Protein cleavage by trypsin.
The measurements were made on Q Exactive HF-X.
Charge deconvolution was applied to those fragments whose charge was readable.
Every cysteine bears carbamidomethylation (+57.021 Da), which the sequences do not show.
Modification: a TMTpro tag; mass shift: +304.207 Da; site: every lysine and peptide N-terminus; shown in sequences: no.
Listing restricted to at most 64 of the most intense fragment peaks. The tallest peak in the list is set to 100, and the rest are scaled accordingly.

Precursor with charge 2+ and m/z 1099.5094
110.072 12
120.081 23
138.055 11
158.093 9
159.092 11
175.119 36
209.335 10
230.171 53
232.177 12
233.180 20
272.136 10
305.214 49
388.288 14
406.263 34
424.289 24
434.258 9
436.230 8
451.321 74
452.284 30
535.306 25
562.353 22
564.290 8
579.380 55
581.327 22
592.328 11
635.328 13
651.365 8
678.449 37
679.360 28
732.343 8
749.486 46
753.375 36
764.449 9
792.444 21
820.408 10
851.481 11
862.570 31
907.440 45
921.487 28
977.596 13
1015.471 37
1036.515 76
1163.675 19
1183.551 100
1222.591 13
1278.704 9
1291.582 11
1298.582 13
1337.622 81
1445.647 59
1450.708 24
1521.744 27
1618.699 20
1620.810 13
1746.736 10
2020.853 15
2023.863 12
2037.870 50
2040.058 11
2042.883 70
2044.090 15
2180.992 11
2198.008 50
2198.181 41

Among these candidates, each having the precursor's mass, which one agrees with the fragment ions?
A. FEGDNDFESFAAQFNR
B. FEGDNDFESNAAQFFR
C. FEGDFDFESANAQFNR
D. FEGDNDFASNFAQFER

Select C (FEGDFDFESANAQFNR). Matches among the b and y ions: 10 for A, 7 for B, 15 for C and 7 for D.

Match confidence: 0.99
Identified fragments: 175.119 y1, 436.230 y3, 564.290 y4, 635.328 y5, 820.408 y7, 907.440 y8, 1183.551 y10, 1298.582 y11, 1445.647 y12, 1746.736 y15, 452.284 b1, 581.327 b2, 753.375 b4, 1015.471 b6, 1291.582 b8, 158.093 y1-NH3, 272.136 y2-NH3, 732.343 y6-NH3, 424.289 a1, 2198.008 precursor, 120.081 F immonium, 305.214 intact tag